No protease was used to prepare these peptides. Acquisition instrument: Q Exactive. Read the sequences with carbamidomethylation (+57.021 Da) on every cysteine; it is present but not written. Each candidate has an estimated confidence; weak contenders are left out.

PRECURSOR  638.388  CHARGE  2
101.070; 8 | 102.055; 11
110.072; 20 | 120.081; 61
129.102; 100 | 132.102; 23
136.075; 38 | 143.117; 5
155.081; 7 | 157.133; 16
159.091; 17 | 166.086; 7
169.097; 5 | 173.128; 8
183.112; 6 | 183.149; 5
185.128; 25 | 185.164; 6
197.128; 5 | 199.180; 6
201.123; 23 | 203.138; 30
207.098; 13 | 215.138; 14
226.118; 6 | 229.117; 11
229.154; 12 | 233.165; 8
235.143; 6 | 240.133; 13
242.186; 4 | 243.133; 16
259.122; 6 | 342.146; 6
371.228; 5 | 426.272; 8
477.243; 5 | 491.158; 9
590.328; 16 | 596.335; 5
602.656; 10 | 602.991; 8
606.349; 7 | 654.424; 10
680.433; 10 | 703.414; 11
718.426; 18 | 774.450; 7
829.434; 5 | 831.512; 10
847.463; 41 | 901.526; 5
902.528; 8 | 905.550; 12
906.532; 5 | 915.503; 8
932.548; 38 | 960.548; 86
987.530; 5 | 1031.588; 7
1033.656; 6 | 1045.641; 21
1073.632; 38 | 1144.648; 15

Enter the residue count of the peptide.
13 residues long.

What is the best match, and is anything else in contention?
IEKPAGPPGILAL
Confidence: 99%
Could also be: n/a

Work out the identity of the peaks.
102.055 imm E, 132.102 y1, 185.128 y2-H2O, 203.138 y2, 215.138 a2, 226.118 internal PAG, 243.133 b2, 371.228 b3, 477.243 internal PAGPPG, 596.335 b6, 680.433 y7, 847.463 b9, 905.550 y10, 932.548 a10, 960.548 b10, 1045.641 a11, 1073.632 b11

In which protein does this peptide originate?
Myosin-9 (Myh9, Q8VDD5), residues 515 to 527.

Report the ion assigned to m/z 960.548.
Peak at m/z 960.548, assigned b10: the first 10 residues (IEKPAGPPGI), charge 1+.

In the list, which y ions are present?
y1, y2, y7 and y10.